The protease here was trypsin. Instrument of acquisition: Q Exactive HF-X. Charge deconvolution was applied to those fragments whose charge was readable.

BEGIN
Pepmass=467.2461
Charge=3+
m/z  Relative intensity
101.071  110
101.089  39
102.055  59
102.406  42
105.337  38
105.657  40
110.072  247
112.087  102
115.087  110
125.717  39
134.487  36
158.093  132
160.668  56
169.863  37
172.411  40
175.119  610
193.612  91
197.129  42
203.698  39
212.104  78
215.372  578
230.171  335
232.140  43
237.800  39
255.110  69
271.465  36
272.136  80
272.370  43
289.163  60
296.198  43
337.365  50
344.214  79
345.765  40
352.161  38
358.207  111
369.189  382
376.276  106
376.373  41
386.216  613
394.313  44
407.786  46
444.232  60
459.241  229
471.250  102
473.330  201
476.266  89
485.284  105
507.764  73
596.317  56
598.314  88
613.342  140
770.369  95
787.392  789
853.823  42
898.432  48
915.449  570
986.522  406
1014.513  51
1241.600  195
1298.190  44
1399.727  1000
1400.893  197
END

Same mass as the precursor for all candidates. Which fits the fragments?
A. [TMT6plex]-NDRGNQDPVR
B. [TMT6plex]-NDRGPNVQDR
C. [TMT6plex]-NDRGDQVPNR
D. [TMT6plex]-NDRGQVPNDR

[TMT6plex]-NDRGDQVPNR, candidate C. Matches among the b and y ions: 4 for A, 4 for B, 13 for C and 4 for D.

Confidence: 99%
Annotated peaks: {"101.071": "Q immonium", "112.087": "R-NH3 immonium", "158.093": "y1-NH3", "175.119": "y1", "193.612": "y3++", "197.129": "int. VP", "212.104": "int. PN", "230.171": "intact tag", "272.136": "y2-NH3", "289.163": "y2", "344.214": "b1", "369.189": "y3-NH3", "386.216": "y3", "459.241": "b2", "471.250": "y8++", "485.284": "y4", "507.764": "b7++", "596.317": "y5-NH3", "598.314": "b3-NH3", "613.342": "y5", "770.369": "b5-NH3", "787.392": "b5", "915.449": "b6", "986.522": "a7", "1014.513": "b7", "1399.727": "precursor"}